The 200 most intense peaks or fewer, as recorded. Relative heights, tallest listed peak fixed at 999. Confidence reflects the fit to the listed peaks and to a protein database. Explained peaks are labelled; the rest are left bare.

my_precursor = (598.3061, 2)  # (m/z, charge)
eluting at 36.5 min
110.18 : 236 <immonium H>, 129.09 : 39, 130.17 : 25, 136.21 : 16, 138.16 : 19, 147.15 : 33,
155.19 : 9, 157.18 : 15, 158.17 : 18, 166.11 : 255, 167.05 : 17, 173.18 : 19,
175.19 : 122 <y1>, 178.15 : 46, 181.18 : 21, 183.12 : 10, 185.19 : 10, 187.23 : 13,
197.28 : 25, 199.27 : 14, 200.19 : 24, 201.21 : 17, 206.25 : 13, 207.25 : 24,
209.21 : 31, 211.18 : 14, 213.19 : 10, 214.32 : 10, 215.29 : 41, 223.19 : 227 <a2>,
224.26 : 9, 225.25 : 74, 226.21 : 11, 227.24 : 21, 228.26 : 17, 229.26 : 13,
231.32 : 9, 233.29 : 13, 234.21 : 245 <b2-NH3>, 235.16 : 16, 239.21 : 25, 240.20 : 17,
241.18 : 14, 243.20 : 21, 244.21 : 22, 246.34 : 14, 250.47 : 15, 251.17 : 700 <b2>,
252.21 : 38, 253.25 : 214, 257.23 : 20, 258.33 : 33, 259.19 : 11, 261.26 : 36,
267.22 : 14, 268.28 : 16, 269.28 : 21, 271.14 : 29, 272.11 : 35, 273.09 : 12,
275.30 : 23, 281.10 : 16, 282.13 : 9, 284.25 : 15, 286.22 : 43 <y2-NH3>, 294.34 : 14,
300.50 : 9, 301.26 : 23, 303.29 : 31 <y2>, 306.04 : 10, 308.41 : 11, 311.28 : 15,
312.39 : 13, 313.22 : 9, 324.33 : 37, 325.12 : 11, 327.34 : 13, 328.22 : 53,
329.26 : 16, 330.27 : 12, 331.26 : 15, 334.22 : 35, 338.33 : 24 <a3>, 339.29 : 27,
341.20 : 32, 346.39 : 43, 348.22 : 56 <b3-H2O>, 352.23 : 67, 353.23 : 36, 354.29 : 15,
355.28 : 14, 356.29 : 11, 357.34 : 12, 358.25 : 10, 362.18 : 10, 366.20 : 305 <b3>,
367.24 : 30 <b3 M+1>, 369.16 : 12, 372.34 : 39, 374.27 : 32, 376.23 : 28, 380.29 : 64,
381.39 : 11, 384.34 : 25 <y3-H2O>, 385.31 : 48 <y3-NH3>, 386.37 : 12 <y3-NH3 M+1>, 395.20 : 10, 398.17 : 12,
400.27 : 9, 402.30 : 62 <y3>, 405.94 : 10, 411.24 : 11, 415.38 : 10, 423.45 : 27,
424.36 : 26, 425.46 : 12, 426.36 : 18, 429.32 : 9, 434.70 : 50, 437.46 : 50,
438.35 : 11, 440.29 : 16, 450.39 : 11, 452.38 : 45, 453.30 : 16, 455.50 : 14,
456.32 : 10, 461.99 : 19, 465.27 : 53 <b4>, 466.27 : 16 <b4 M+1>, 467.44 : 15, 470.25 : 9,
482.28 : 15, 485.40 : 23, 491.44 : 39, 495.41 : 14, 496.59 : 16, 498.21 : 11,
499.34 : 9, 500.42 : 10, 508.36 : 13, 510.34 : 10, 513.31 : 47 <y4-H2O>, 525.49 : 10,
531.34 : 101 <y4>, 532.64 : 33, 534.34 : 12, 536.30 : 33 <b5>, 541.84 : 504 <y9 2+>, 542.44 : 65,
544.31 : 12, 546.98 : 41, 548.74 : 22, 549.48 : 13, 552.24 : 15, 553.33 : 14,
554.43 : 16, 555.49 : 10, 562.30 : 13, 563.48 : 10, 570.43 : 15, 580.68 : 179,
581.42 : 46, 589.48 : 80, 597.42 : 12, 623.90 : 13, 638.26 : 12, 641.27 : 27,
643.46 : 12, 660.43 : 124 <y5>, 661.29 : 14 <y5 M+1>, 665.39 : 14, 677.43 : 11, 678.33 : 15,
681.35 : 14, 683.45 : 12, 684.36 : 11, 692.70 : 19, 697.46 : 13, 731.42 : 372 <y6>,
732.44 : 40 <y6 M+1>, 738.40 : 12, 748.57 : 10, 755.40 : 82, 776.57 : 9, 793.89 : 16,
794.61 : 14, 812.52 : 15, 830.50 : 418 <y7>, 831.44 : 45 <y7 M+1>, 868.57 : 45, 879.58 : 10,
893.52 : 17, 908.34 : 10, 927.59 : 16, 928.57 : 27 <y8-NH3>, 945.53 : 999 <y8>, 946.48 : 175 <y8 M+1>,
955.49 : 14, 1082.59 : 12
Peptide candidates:
- LHDVAEEVQR | 99%
Mods: none | Theoretical neutral mass: 1194.5993 Da | Intensity explained: 56% | Cleavages seen: 9 of 9 | Residues whose order the peaks leave open: none

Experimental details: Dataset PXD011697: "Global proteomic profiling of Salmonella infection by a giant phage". The material is from Salmonella phage SPN3US. The sample: material: cells; medium: M9CA medium with glucose. Cleaved with trypsin. Which instrument? Orbitrap Fusion Lumos. Fragment tolerance: 0.5 m/z.